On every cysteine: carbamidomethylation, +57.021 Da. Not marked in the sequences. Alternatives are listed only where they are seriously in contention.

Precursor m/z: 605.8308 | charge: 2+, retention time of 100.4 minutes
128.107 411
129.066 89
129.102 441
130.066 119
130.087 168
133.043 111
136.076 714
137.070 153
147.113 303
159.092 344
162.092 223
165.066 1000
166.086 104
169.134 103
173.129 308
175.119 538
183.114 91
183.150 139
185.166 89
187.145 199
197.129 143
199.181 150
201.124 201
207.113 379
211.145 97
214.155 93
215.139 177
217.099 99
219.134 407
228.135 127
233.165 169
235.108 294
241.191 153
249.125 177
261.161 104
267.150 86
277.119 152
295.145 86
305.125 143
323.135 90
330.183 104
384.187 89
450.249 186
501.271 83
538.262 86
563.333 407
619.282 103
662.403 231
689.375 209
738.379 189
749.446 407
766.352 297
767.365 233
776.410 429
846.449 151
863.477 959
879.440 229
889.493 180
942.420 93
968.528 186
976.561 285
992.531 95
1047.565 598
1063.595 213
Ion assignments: 175.119: y1, 207.113: a2, 217.099: b2-H2O, 235.108: b2, 330.183: b3-H2O, 450.249: y3, 563.333: y4, 662.403: y5, 846.449: y7-NH3, 863.477: y7, 976.561: y8, 1063.595: y9
Peptide call: FSINSVLFQR (confidence 99%)
Chemical formula: C56H87N15O15
Monoisotopic mass: 1209.6506 Da
Mass error: -2.9 ppm
Explained intensity: 26%
Bonds covered: 7 of 9
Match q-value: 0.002
Protein's organism: Bombyx mori
Measured neutral mass: 1209.647 Da

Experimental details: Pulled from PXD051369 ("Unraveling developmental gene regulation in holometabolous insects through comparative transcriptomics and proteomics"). The sample material stems from Bombyx mori. Sample conditions: material: whole animal; time: pupa, day 3 post-pupation; stage: pupa. The protein sample was treated with trypsin for digestion. MS2 spectra: HCD, acquired on Orbitrap Exploris 480.